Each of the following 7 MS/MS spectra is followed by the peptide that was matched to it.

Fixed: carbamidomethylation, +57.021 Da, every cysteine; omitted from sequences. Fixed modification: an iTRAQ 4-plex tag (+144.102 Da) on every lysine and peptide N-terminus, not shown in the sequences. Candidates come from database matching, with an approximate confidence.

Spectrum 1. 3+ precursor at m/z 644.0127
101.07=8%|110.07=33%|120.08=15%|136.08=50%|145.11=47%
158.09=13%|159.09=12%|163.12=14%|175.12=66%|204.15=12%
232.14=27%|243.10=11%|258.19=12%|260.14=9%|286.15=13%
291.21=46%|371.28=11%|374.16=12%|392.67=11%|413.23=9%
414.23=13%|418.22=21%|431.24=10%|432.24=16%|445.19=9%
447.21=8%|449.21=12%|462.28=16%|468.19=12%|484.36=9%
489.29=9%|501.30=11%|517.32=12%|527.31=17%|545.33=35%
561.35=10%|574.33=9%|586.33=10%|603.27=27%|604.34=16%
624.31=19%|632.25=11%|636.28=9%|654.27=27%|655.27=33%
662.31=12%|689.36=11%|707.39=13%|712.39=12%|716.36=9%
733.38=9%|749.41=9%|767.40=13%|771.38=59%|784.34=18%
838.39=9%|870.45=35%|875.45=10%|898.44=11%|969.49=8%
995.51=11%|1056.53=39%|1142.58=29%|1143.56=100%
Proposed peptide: DHADSNIVIM(+15.99)LVGNK, probability 90%
PTMs: oxidation on M10 | Theoretical neutral mass: 1929.0233 Da | Precursor mass error: -3.7 ppm
Matched peaks: 110.07 is imm H | 145.11 is cleaved tag | 232.14 is a1 | 260.14 is b1 | 291.21 is y1 | 392.67 is b6²⁺ | 449.21 is b7²⁺ | 462.28 is y3 | 517.32 is y8²⁺ | 561.35 is y4 | 784.34 is b6

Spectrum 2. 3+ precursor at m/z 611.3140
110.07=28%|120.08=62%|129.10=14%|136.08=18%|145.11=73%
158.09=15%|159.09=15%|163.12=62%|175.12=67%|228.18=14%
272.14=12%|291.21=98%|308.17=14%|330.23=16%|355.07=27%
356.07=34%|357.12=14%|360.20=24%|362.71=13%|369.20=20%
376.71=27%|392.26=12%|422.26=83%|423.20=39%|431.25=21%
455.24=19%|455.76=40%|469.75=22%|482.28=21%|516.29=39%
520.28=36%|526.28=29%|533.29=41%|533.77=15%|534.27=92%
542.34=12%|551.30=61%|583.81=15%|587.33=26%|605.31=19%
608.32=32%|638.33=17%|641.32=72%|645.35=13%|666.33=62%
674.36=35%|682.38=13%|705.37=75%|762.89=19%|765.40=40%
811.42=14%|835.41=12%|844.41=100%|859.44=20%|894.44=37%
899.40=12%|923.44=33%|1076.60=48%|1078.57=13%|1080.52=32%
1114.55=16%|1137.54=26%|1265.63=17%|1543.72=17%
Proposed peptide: YDGKWEVDEMK, probability 99%
PTMs: only the fixed ones | Theoretical neutral mass: 1830.9188 Da | Precursor mass error: +0.8 ppm | Protein's organism: Mus musculus
Matched peaks: 136.08 is imm Y | 145.11 is cleaved tag | 159.09 is imm W | 291.21 is y1 | 308.17 is b1 | 330.23 is int. GK | 376.71 is b4²⁺ | 422.26 is y2 | 423.20 is b2 | 469.75 is b5²⁺ | 533.29 is y3-H2O | 534.27 is b6²⁺ | 551.30 is y3 | 583.81 is b7²⁺ | 605.31 is p-H2O³⁺ | 641.32 is b8²⁺ | 645.35 is int. GKWE | 666.33 is y4 | 705.37 is y9²⁺ | 762.89 is y10²⁺ | 765.40 is y5 | 894.44 is y6 | 1080.52 is y7

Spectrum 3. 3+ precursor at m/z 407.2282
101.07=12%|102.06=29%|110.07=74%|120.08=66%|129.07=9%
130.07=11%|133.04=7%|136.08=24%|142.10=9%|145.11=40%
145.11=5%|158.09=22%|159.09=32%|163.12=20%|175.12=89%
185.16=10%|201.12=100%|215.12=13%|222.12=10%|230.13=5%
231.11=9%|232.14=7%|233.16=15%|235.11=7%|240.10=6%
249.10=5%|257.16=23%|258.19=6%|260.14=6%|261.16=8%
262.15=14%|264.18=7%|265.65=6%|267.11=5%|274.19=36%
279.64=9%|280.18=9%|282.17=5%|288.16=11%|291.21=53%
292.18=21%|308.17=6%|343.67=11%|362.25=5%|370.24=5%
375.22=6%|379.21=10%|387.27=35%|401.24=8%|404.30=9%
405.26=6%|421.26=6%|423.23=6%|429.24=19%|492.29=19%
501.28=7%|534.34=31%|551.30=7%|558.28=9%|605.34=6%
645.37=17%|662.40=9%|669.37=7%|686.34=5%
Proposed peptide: FHEQFIVR, probability 99%
PTMs: only the fixed ones | Theoretical neutral mass: 1218.6631 Da | Precursor mass error: -0.3 ppm | Protein's organism: Mus musculus
Matched peaks: 101.07 is imm Q | 102.06 is imm E | 110.07 is imm H | 120.08 is imm F | 145.11 is cleaved tag | 158.09 is y1-NH3 | 175.12 is y1 | 215.12 is b2²⁺ | 233.16 is int. FI-CO | 249.10 is int. HE-H2O | 257.16 is y2-NH3 | 261.16 is int. FI | 264.18 is a1 | 267.11 is int. HE | 274.19 is y2 | 279.64 is b3²⁺ | 292.18 is b1 | 343.67 is b4²⁺ | 370.24 is y3-NH3 | 387.27 is y3 | 401.24 is a2 | 429.24 is b2 | 534.34 is y4 | 558.28 is b3 | 645.37 is y5-NH3 | 662.40 is y5 | 686.34 is b4

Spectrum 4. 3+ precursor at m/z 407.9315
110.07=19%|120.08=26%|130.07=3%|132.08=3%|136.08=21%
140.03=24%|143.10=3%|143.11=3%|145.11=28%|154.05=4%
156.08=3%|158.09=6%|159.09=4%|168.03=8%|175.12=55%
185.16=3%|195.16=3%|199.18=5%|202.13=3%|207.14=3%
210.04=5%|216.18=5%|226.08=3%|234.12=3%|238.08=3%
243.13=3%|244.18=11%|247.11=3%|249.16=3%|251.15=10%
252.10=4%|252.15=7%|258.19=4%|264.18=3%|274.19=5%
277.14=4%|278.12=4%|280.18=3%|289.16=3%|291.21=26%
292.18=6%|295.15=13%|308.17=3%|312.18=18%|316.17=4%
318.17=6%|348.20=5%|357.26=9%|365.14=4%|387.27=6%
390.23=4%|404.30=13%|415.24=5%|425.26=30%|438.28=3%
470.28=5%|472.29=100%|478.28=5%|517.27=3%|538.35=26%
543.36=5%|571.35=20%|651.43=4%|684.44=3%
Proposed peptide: VLDVLLLHR, probability 99%
PTMs: only the fixed ones | Theoretical neutral mass: 1220.7727 Da | Precursor mass error: -0.0 ppm | Protein's organism: Mus musculus
Matched peaks: 110.07 is imm H | 145.11 is cleaved tag | 158.09 is y1-NH3 | 175.12 is y1 | 216.18 is a1 | 244.18 is b1 | 251.15 is int. LH | 295.15 is y2-NH3 | 312.18 is y2 | 357.26 is b2 | 425.26 is y3 | 472.29 is b3 | 538.35 is y4 | 543.36 is a4 | 571.35 is b4 | 651.43 is y5 | 684.44 is b5

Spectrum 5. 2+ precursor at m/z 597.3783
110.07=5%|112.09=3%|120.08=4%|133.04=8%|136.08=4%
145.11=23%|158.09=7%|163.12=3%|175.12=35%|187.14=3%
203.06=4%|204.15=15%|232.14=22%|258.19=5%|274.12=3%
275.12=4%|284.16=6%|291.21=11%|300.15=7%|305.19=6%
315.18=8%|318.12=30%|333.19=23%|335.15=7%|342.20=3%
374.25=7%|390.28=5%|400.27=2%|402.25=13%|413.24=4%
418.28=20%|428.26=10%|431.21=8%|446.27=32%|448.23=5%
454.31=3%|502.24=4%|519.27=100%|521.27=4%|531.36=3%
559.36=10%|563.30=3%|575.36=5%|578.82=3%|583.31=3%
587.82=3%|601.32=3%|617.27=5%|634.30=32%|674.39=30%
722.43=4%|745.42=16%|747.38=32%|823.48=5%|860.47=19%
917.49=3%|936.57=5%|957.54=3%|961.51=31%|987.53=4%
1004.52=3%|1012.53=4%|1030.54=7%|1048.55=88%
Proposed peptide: ILTFGQVK, probability 90%
PTMs: only the fixed ones | Theoretical neutral mass: 1192.7423 Da | Precursor mass error: -0.2 ppm
Matched peaks: 120.08 is imm F | 145.11 is cleaved tag | 258.19 is b1 | 291.21 is y1 | 390.28 is y2 | 454.31 is b3-H2O | 575.36 is y4 | 722.43 is y5 | 823.48 is y6 | 936.57 is y7

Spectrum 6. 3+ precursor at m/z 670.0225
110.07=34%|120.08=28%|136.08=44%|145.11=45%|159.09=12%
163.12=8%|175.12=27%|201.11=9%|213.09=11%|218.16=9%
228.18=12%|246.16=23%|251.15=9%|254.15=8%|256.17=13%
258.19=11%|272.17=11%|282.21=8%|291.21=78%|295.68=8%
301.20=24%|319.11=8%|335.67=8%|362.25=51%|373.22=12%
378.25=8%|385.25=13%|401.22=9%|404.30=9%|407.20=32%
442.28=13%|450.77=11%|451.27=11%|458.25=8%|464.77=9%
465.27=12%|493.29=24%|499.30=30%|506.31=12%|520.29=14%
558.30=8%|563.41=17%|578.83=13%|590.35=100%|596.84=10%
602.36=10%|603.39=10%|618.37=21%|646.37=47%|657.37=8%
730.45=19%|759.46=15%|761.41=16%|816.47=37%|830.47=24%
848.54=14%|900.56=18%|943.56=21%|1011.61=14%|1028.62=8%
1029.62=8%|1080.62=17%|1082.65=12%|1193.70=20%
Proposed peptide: TPVGFIGLGNM(+15.99)GNPMAK, probability 99%
PTMs: oxidation on M11 | Theoretical neutral mass: 2007.0525 Da | Precursor mass error: -3.4 ppm | Protein's organism: Mus musculus
Matched peaks: 120.08 is imm F | 145.11 is cleaved tag | 218.16 is a1 | 246.16 is b1 | 254.15 is int. PVG | 291.21 is y1 | 295.68 is y4²⁺ | 319.11 is int. GNM(+15.99) | 362.25 is y2 | 401.22 is int. PVGF | 442.28 is b3 | 493.29 is y3 | 499.30 is b4 | 590.35 is y4 | 618.37 is a5 | 646.37 is b5 | 759.46 is b6 | 761.41 is y6 | 816.47 is b7

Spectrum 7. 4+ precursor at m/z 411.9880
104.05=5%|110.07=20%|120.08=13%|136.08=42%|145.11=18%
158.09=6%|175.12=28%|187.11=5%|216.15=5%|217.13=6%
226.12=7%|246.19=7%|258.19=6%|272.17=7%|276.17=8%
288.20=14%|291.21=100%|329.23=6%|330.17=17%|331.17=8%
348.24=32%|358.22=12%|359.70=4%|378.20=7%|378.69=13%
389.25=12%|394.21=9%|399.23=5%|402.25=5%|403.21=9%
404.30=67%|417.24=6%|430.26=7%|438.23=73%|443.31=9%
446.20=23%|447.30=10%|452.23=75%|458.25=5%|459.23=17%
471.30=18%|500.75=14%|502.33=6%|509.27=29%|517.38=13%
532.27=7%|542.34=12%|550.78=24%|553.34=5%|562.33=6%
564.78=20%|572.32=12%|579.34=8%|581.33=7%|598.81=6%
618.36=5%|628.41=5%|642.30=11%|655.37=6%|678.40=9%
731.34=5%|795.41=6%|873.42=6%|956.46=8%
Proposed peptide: ADDGRPFPQIIK, probability 99%
PTMs: only the fixed ones | Theoretical neutral mass: 1643.9239 Da | Precursor mass error: -0.6 ppm | Protein's organism: Mus musculus
Matched peaks: 120.08 is imm F | 145.11 is cleaved tag | 216.15 is b1 | 291.21 is y1 | 330.17 is b5²⁺ | 331.17 is b2 | 378.69 is b6²⁺ | 404.30 is y2 | 446.20 is b3 | 452.23 is b7²⁺ | 458.25 is int. GRPF | 500.75 is b8²⁺ | 517.38 is y3 | 564.78 is b9²⁺ | 628.41 is y4-NH3 | 642.30 is b5-NH3

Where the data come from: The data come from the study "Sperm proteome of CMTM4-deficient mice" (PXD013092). This sample is of Mus musculus origin. Sample conditions: material: sperm; itraq mix: Cmtm4 knockout and wild type. Digestion: trypsin. Mass spectrometer: Q Exactive.